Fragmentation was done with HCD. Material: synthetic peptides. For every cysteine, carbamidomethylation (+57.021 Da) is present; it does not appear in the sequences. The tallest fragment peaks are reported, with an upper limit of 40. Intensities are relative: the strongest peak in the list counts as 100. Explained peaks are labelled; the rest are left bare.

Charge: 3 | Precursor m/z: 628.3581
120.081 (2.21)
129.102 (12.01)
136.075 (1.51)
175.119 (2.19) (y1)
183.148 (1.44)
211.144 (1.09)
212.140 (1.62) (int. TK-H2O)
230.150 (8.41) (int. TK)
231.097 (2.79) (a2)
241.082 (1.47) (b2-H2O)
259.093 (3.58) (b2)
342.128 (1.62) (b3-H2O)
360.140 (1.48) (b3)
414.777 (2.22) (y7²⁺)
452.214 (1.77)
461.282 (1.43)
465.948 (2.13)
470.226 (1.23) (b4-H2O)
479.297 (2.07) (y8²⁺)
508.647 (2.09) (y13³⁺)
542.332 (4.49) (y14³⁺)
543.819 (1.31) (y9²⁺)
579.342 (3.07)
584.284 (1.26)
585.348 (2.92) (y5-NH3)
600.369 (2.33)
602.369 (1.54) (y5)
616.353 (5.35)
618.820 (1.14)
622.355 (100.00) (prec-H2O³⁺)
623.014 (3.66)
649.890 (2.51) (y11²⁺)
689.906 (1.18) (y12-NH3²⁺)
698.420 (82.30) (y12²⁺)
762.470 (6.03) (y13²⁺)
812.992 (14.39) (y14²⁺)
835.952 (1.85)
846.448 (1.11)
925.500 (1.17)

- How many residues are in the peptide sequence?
  The peptide has 16 residues.

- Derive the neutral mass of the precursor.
  It comes to 1882.052 Da, via (m/z − 1.00728) × 3.

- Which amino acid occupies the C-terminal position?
  Arginine, R.

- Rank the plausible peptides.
  EETKPVLEELISARIR - confident, 99%